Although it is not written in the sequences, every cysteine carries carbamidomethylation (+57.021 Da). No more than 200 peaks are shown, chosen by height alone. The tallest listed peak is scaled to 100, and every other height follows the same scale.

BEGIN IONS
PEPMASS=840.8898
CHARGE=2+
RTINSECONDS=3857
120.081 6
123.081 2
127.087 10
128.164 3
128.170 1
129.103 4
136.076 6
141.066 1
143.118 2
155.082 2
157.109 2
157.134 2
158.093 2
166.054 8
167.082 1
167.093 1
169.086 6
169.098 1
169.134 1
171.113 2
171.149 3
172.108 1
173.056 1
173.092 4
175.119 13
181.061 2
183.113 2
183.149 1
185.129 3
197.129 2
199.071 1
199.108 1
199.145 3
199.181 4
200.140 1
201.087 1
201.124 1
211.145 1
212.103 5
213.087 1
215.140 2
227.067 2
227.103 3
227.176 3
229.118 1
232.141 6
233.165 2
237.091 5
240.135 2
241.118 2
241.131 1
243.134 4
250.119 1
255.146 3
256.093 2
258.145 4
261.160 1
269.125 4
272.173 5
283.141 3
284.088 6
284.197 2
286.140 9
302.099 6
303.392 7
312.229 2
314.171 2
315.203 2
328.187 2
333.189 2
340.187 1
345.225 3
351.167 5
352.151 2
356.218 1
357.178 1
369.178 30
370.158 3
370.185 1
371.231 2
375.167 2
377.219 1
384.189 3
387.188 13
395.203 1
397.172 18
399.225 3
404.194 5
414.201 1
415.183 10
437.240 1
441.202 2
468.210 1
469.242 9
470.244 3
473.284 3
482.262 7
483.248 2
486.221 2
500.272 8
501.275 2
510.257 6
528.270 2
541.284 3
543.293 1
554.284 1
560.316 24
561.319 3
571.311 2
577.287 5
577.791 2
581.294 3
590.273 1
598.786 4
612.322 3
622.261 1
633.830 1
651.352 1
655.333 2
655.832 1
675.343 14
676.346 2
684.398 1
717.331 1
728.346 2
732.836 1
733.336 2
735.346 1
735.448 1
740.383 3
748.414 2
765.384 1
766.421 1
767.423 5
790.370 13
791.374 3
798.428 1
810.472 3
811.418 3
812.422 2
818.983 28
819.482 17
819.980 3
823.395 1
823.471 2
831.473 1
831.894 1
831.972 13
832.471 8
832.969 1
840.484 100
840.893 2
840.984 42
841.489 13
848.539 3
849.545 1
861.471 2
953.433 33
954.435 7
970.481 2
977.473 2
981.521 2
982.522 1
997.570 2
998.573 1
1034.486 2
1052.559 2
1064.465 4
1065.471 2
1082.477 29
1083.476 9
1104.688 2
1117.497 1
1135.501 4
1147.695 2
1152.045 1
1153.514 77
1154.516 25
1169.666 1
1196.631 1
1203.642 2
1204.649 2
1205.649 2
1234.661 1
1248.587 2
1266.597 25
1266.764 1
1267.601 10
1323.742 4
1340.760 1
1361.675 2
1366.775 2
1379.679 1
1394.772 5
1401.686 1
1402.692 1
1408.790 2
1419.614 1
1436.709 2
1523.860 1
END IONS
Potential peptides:
- EN[+0.9840]GLIAEYDDSGAIGR - 98%
Monoisotopic mass: 1679.7639 Da
Mass error: +0.7 ppm
Bonds covered: 13 of 15
Taxon: Methanococcus maripaludis
Stretches of unproven order: E1-N2, G12-A13
Fragment assignments: 136.076 imm Y, 143.118 internal-GL-CO, 157.109 y1-H2O, 157.134 internal-IA-CO, 158.093 y1-NH3, 171.113 internal-GL, 173.056 internal-N[+0.9840]G, 173.092 internal-AE-CO, 175.119 y1, 185.129 internal-IA, 199.181 internal-LI-CO, 201.087 internal-AE, 227.067 b2-H2O, 227.176 internal-LI, 232.141 y2, 284.088 b3-H2O, 284.197 internal-GLI, 286.140 internal-N[+0.9840]GL, 302.099 b3, 314.171 internal-IAE, 345.225 y3, 387.188 a4, 397.172 b4-H2O, 399.225 internal-N[+0.9840]GLI, 415.183 b4, 468.210 y9-H2O^2+, 473.284 y5, 500.272 a5, 501.275 a5 iso1, 510.257 b5-H2O, 528.270 b5, 543.293 y6-NH3, 560.316 y6, 561.319 y6 iso1, 581.294 b6-H2O, 675.343 y7, 676.346 y7 iso1, 728.346 b7, 790.370 y8, 791.374 y8 iso1, 840.893 p^2+, 953.433 y9, 954.435 y9 iso1, 1064.465 y10-H2O, 1065.471 y10-H2O iso1, 1082.477 y10, 1083.476 y10 iso1, 1135.501 y11-H2O, 1153.514 y11, 1154.516 y11 iso1, 1248.587 y12-H2O, 1266.597 y12, 1267.601 y12 iso1, 1361.675 y13-H2O, 1379.679 y13, 1436.709 y14

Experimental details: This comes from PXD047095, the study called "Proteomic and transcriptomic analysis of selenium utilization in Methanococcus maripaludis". Source species: Methanococcus maripaludis. The digestion used trypsin. Note that the data were acquired on Q Exactive with HCD fragmentation.